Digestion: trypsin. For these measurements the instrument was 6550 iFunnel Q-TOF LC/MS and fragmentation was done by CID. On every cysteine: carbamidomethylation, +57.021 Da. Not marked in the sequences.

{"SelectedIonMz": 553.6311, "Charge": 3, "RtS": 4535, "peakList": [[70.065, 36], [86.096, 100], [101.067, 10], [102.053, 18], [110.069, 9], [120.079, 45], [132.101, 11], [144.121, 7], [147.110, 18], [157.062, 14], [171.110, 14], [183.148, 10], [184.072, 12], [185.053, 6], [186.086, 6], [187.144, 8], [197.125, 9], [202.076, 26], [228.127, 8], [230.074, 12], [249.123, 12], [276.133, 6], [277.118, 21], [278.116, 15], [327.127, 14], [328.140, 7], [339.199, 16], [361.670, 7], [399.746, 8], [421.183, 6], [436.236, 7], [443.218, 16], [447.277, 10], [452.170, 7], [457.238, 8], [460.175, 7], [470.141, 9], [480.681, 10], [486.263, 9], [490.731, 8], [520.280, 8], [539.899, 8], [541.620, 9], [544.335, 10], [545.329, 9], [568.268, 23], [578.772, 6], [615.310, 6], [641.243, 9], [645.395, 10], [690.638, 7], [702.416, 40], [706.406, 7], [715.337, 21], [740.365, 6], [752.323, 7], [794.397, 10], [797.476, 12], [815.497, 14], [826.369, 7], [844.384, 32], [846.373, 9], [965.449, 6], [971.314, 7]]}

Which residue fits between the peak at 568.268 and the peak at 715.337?
The spacing comes out at 147.069. That corresponds to phenylalanine (F), residue mass 147.068.

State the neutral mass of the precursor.
Using (m/z − 1.00728) × 3, the mass is 1657.871 Da.

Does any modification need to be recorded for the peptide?
None.

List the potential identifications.
NDPIQFELGTGQVIK
ID confidence: confident, 99%

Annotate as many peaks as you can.
147.11 y1; 544.34 y5; 645.40 y6; 702.42 y7; 815.50 y8; 230.07 b2; 327.13 b3; 568.27 b5; 715.34 b6; 844.38 b7; 797.48 y8-H2O; 399.75 y8-NH3 2+; 706.41 y13-H2O 2+; 826.37 b7-H2O; 171.11 int. LG; 186.09 int. GQ; 249.12 int. FE-CO; 276.13 int. QF; 277.12 int. FE; 339.20 int. PIQ; 615.31 int. PIQFE; 70.07 imm. P; 86.10 imm. L/I; 120.08 imm. F

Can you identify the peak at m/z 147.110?
The ion y1 accounts for m/z 147.110: the last residue (K), charge 1+.

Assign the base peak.
m/z: 86.096 | Ion: imm. L/I | Description: the immonium ion of leucine or isoleucine

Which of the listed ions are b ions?
b2, b3, b5, b6 and b7.